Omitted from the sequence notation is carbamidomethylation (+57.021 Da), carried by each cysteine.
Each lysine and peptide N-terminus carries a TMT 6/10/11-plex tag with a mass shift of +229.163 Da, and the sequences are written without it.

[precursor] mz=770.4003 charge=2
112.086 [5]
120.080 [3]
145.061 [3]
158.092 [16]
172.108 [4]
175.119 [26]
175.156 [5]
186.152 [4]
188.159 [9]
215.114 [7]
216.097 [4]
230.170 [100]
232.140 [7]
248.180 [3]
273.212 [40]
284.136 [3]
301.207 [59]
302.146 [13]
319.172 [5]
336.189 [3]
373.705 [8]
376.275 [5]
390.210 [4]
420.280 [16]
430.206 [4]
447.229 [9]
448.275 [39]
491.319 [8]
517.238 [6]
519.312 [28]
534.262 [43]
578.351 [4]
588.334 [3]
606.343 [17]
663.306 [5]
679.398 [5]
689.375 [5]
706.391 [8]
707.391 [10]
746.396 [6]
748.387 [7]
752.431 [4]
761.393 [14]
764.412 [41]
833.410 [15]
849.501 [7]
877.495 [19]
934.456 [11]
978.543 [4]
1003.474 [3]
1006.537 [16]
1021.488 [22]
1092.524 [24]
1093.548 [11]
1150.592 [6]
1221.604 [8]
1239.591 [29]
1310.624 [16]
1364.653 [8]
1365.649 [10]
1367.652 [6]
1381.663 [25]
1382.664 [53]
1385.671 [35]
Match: AFASTGLESGASGR
Match probability: 99%
Elemental formula: C62[13C]4H107N18[15N]O23
Error: -2.0 ppm
Cleavages seen: 13 of 13
Peak assignments:
y1 +R: 175.119
y2 +G: 232.140
y3 +S: 319.172
y4 +A: 390.210
y5 +G: 447.229
y6 +S: 534.262
y7 +E: 663.306
y9 +GL: 833.410
y10 +T: 934.456
y11 +S: 1021.488
y12 +A: 1092.524
y13 +F: 1239.591
b1 +A: 301.207
b2 +F: 448.275
b3 +A: 519.312
b4 +S: 606.343
b5 +T: 707.391
b6 +G: 764.412
b7 +L: 877.495
b8 +E: 1006.537
b10 +SG: 1150.592
y1-NH3: 158.092
y2-NH3: 215.114
y3-NH3: 302.146
y5-NH3: 430.206
y6-NH3: 517.238
y11-H2O: 1003.474
b4-H2O: 588.334
b5-H2O: 689.375
b6-H2O: 746.396
a1: 273.212
a2: 420.280
a3: 491.319
a4: 578.351
a5: 679.398
a7: 849.501
a8: 978.543
prec-H2O^2: 761.393
int SG: 145.061
int SGA: 216.097
Imm-R-NH3: 112.086
Imm-F: 120.080
intact tag: 230.170

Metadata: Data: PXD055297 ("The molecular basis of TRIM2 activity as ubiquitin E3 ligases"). Species listed for the study: Homo sapiens and Mus musculus. Experimental condition: method: TMT isobaric labelling, high pH reversed-phase fractionation, nanoLC-MS/MS DDA; fraction: fraction 10. The digesting enzyme was trypsin. Fragmented by HCD.